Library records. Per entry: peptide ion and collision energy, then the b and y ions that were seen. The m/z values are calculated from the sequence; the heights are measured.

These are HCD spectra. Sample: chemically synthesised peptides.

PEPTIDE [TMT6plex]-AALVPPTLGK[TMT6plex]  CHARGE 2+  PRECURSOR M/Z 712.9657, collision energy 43
301.207 22 b1
372.244 74 b2
372.744 4 y5²⁺
376.276 9 y1
421.271 6 y6²⁺
433.297 21 y2
485.328 100 b3
546.381 12 y3
584.397 29 b4
647.429 8 y4
744.482 23 y5
841.534 58 y6
940.603 3 y7

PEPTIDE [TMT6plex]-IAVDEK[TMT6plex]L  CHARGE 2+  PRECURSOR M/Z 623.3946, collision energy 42
132.102 9 y1
343.254 100 b1
414.291 95 b2
489.360 50 y2
513.360 35 b3
557.847 7 b6²⁺
618.402 77 y3
628.387 92 b4
733.429 37 y4
757.429 26 b5
832.498 19 y5
903.535 59 y6

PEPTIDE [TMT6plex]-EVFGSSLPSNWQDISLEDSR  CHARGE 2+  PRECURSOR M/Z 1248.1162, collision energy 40
175.119 23 y1
262.151 100 y2
359.213 85 b1
377.178 12 y3
458.281 46 b2
506.221 4 y4
605.350 23 b3
619.305 5 y5
662.371 19 b4
706.337 14 y6
749.403 28 b5
819.421 54 y7
836.435 46 b6
934.448 11 y8
949.519 22 b7
1062.506 3 y9
1247.647 27 b10
1362.628 3 y11
1546.713 18 y13

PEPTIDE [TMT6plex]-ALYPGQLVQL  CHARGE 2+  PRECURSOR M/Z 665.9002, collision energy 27
132.102 2 y1
260.160 75 y2
301.207 2 b1
359.229 15 y3
414.291 12 b2
472.313 2 y4
577.355 95 b3
674.407 1 b4
731.429 10 b5
754.446 8 y7
859.488 100 b6
972.572 62 b7
1071.640 81 b8

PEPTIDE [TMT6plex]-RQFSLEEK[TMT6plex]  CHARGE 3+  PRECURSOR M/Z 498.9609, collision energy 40
193.639 16 b1²⁺
257.669 13 b2²⁺
331.203 6 b3²⁺
374.226 5 y4²⁺
374.719 28 b4²⁺
376.276 100 y1
386.271 28 b1
495.782 33 b6²⁺
505.318 85 y2
514.330 4 b2
560.303 18 b7²⁺
634.361 81 y3
747.445 26 y4
748.430 25 b4
834.477 21 y5
861.514 7 b5
981.545 9 y6
990.557 12 b6
1109.604 7 y7
1119.600 9 b7

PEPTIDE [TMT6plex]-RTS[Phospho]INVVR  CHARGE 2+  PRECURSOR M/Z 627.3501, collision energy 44
175.119 100 y1
274.187 11 y2
373.256 7 y3
386.271 14 b1
441.226 4 b5²⁺
487.299 9 y4
600.383 9 y5

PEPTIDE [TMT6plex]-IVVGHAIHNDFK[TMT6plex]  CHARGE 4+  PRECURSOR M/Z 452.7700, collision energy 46
343.254 100 b1
368.239 32 b5²⁺
376.276 61 y1
403.758 11 b6²⁺
442.323 76 b2
445.240 2 y5²⁺
523.344 32 y2
541.391 24 b3
598.413 73 b4
638.371 9 y3
735.471 7 b5
752.414 9 y4
806.509 7 b6
889.473 2 y5
919.593 1 b7

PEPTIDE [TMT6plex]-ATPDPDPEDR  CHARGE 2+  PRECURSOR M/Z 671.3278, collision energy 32
175.119 12 y1
290.146 11 y2
301.207 7 b1
402.255 15 b2
516.241 100 y4
614.335 70 b4
728.321 47 y6
826.414 55 b6
940.401 4 y8
1041.448 2 y9
1052.510 3 b8
1167.537 3 b9